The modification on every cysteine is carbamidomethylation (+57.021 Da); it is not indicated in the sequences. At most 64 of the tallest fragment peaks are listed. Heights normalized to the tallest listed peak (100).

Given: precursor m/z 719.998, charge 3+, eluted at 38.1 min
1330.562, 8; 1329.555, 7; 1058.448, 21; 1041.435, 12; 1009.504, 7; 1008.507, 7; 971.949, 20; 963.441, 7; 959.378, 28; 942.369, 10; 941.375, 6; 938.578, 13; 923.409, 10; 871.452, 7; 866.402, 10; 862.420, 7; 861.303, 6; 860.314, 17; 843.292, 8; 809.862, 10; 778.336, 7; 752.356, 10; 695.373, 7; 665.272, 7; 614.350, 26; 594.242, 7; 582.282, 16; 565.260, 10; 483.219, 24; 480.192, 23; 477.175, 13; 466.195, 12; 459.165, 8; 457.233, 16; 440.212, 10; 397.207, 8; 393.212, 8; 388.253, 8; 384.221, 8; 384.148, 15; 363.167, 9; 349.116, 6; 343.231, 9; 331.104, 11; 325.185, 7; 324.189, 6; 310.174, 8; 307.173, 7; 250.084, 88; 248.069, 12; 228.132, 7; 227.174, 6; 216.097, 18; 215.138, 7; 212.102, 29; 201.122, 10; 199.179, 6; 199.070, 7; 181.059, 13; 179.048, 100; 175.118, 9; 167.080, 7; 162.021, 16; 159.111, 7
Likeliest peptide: unassigned
Precursor neutral mass: 2156.972 Da

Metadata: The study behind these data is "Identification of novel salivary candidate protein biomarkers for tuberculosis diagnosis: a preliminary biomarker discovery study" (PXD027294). The sample was prepared from Homo sapiens. The proteins underwent trypsin digestion. Measured on Q Exactive (HCD).